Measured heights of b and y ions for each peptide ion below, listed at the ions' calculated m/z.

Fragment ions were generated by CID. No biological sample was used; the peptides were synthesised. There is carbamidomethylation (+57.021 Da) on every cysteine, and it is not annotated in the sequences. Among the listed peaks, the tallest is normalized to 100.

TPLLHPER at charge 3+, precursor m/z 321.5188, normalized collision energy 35
199.108 -> 8 "b2"
201.111 -> 26 "y3 2+"
269.640 -> 11 "y4 2+"
281.671 -> 12 "b5 2+"
304.162 -> 3 "y2"
312.192 -> 2 "b3"
326.182 -> 5 "y5 2+"
382.724 -> 69 "y6 2+"
401.214 -> 15 "y3"
431.251 -> 100 "y7 2+"
538.273 -> 3 "y4"
562.335 -> 3 "b5"

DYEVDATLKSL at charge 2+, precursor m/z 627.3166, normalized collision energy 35
219.134 -> 45 "y2"
279.098 -> 15 "b2"
347.229 -> 21 "y3"
408.140 -> 23 "b3"
460.313 -> 13 "y4"
488.271 -> 4 "y9 2+"
507.209 -> 24 "b4"
518.253 -> 39 "b9 2+"
561.361 -> 100 "y5"
569.803 -> 32 "y10 2+"
632.398 -> 3 "y6"
693.273 -> 17 "b6"
747.425 -> 34 "y7"
794.320 -> 17 "b7"
846.493 -> 25 "y8"
907.404 -> 70 "b8"
975.536 -> 22 "y9"
1035.499 -> 73 "b9"
1122.531 -> 36 "b10"
1138.599 -> 2 "y10"

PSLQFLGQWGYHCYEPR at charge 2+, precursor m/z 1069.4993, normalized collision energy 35
401.214 -> 5 "y3"
426.235 -> 8 "b4"
541.230 -> 9 "y8 2+"
564.278 -> 9 "y4"
573.303 -> 8 "b5"
634.269 -> 2 "y9 2+"
686.387 -> 9 "b6"
707.849 -> 3 "b12 2+"
724.308 -> 35 "y5"
726.809 -> 3 "y11 2+"
743.409 -> 6 "b7"
783.351 -> 3 "y12 2+"
856.886 -> 6 "y13 2+"
861.367 -> 53 "y6"
869.396 -> 1 "b14 2+"
871.467 -> 13 "b8"
920.915 -> 6 "y14 2+"
933.917 -> 6 "b15 2+"
977.457 -> 21 "y15 2+"
982.443 -> 2 "b16 2+"
1020.973 -> 11 "y16 2+"
1024.431 -> 31 "y7"
1057.547 -> 10 "b9"
1081.452 -> 62 "y8"
1114.568 -> 5 "b10"
1267.531 -> 66 "y9"
1277.631 -> 10 "b11"
1395.590 -> 18 "y10"
1414.690 -> 31 "b12"
1452.611 -> 100 "y11"
1565.695 -> 35 "y12"
1574.721 -> 9 "b13"
1712.764 -> 21 "y13"
1737.784 -> 8 "b14"
1840.822 -> 2 "y14"
1866.827 -> 41 "b15"
1963.880 -> 2 "b16"

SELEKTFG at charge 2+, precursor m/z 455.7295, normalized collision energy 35
217.082 -> 56 "b2"
223.108 -> 5 "y2"
324.155 -> 3 "y3"
330.166 -> 12 "b3"
347.692 -> 10 "y6 2+"
412.213 -> 1 "y7 2+"
418.213 -> 12 "b7 2+"
459.209 -> 1 "b4"
581.293 -> 32 "y5"
587.304 -> 2 "b5"
688.351 -> 8 "b6"
694.377 -> 100 "y6"
835.420 -> 2 "b7"

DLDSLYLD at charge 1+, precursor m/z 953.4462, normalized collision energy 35
410.192 -> 1 "y3"
431.177 -> 3 "b4"
523.276 -> 2 "y4"
544.261 -> 13 "b5"
610.308 -> 1 "y5"
707.325 -> 63 "b6"
725.335 -> 5 "y6"
820.409 -> 100 "b7"
838.419 -> 8 "y7"